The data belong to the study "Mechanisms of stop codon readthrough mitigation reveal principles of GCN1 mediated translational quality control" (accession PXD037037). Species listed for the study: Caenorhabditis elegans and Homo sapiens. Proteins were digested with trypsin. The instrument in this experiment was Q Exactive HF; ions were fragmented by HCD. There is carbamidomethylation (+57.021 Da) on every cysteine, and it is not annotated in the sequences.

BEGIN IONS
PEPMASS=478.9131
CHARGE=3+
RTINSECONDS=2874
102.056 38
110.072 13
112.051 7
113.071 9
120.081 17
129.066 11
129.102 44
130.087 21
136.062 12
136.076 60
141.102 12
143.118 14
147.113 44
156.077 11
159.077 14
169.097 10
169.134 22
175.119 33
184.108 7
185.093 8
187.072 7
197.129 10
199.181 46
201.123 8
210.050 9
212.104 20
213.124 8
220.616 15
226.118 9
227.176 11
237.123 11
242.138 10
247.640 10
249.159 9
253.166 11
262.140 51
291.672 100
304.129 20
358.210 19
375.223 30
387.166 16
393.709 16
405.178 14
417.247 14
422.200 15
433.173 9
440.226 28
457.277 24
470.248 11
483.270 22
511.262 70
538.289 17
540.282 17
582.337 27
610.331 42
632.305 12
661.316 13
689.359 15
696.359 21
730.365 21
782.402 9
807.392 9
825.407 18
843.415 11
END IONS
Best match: APRDAVEGTYIDK (0.99)
PTMs: none
Calculated monoisotopic mass: 1433.7151 Da
Share of listed intensity explained: 46%
Cleavages seen: 9 of 12
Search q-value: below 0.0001
Protein: Small ribosomal subunit protein uS17 (rps-11, Q20206)
Organism: Caenorhabditis elegans
Ion assignments: immonium E (102.056), y1-H2O (129.102), y1-NH3 (130.087), immonium Y (136.076), a2 (141.102), y1 (147.113), b2 (169.097), b4-NH3++ (212.104), b4++ (220.616), y2 (262.140), y3 (375.223), b4 (440.226), a5 (483.270), b5 (511.262), y4 (538.289), a6 (582.337), b6 (610.331), y6 (696.359), y7-H2O (807.392), y7 (825.407)